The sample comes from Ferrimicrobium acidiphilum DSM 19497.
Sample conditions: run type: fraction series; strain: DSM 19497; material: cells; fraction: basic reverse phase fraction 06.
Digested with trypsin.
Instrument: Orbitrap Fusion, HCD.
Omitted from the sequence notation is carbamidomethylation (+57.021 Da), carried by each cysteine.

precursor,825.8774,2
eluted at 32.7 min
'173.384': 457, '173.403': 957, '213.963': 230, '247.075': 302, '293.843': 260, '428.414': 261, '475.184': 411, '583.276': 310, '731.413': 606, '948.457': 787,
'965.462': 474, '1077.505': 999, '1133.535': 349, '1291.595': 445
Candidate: DMLDVEGCPTTLGSR - probable, 90%
Chemical formula: C66H111N19O26S2
Theoretical neutral mass: 1649.7389 Da
Bonds covered: 6 of 14
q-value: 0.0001
Protein: Glutamyl-tRNA(Gln) amidotransferase subunit A (gatA2, A0A0D8FT49)
Neutral mass: 1649.740 Da
Residues whose order the peaks leave open: D1-M2, G7-C8, P9-R15
Ion assignments: b2+ (247.075), b4+ (475.184), y7+ (731.413), y9+ (948.457), y10+ (1077.505), y12+ (1291.595)